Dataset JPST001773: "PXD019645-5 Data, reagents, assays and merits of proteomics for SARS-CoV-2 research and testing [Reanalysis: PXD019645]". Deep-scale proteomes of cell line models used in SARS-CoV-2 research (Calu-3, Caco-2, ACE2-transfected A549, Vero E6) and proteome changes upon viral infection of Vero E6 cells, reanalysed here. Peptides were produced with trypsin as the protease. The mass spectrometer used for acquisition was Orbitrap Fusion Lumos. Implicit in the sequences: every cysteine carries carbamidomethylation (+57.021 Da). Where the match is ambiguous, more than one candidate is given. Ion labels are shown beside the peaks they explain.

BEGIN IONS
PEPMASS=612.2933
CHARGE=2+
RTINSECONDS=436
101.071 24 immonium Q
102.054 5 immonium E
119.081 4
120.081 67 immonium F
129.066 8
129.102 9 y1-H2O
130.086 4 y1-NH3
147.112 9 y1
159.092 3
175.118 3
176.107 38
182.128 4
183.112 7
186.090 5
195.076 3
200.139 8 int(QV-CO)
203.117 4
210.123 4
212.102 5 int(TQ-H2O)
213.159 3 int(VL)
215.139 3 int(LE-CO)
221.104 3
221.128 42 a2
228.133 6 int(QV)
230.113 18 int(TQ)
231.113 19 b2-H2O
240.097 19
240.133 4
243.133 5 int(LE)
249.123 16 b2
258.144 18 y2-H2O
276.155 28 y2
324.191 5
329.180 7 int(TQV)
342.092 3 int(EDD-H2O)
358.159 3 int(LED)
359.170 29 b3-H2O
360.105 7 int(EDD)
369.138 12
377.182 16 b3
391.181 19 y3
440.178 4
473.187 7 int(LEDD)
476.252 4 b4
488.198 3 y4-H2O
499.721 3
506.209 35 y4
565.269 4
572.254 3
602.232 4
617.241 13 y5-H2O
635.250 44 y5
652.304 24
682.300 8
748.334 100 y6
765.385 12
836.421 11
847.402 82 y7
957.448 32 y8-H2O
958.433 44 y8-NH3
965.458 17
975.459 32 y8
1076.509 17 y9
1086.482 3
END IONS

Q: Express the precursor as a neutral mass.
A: That works out to 1222.572 Da: (m/z − 1.00728) × 2.

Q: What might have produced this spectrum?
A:
#1 FTQVLEDDEK: confident, 99%

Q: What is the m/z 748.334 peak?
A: Ion y6 is the peak at m/z 748.334: the last 6 residues (LEDDEK), charge 1+.

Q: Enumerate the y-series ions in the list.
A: y1, y2, y3, y4, y5, y6, y7, y8 and y9.

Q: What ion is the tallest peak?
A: The m/z 748.334 peak is y6, meaning the last 6 residues (LEDDEK), charge 1+.